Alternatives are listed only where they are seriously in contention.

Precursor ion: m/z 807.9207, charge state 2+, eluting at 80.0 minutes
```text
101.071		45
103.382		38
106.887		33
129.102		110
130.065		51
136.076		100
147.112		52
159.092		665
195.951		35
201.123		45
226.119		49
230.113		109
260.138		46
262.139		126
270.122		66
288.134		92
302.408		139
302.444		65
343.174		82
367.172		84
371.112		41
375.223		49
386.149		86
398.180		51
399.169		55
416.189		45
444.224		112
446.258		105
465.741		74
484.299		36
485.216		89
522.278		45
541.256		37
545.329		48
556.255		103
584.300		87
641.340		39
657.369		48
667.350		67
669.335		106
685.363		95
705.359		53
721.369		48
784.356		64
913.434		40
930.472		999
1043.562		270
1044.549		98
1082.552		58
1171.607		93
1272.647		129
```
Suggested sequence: GVWTQLPQC[+57.0215]VAIDK
Probability correct: 0.99
PTMs: carbamidomethylation on C9; Molecular formula: C72H115N19O21S; Calculated monoisotopic mass: 1613.8236 Da; Precursor error: +2.0 ppm; Cleavages seen: 10 of 13; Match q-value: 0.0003; Source protein: Complement factor H (CFH, P08603); Taxon: Homo sapiens; Observed mass: 1613.827 Da; Peptide ends: one end was not made by the enzyme
Peak identities:
```text
101.071		45 <imm Q>
103.382		38 <unassigned>
106.887		33 <unassigned>
129.102		110 <a2>
130.065		51 <unassigned>
136.076		100 <unassigned>
147.112		52 <y1>
159.092		665 <imm W>
195.951		35 <unassigned>
201.123		45 <unassigned>
226.119		49 <int PQ>
230.113		109 <int TQ>
260.138		46 <int WT-28>
262.139		126 <y2>
270.122		66 <int WT-18>
288.134		92 <int WT>
302.408		139 <unassigned>
302.444		65 <unassigned>
343.174		82 <b3>
367.172		84 <unassigned>
371.112		41 <unassigned>
375.223		49 <y3>
386.149		86 <int PQC[+57.0215]>
398.180		51 <int WTQ-18>
399.169		55 <unassigned>
416.189		45 <int WTQ>
444.224		112 <b4>
446.258		105 <y4>
465.741		74 <y8^2>
484.299		36 <unassigned>
485.216		89 <int PQC[+57.0215]V>
522.278		45 <y9^2>
541.256		37 <unassigned>
545.329		48 <y5>
556.255		103 <int PQC[+57.0215]VA>
584.300		87 <unassigned>
641.340		39 <unassigned>
657.369		48 <a6>
667.350		67 <b6-18>
669.335		106 <int PQC[+57.0215]VAI>
685.363		95 <b6>
705.359		53 <y6>
721.369		48 <y12-17^2>
784.356		64 <unassigned>
913.434		40 <y8-17>
930.472		999 <y8>
1043.562		270 <y9>
1044.549		98 <unassigned>
1082.552		58 <unassigned>
1171.607		93 <y10>
1272.647		129 <y11>
```

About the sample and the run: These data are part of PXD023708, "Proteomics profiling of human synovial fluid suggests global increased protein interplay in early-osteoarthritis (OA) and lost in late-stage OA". The sample comes from Homo sapiens. Sample conditions: material: synovial fluid; clinical group: knee osteoarthritis. Protease used: trypsin. Run on Q Exactive HF-X, fragmented with HCD.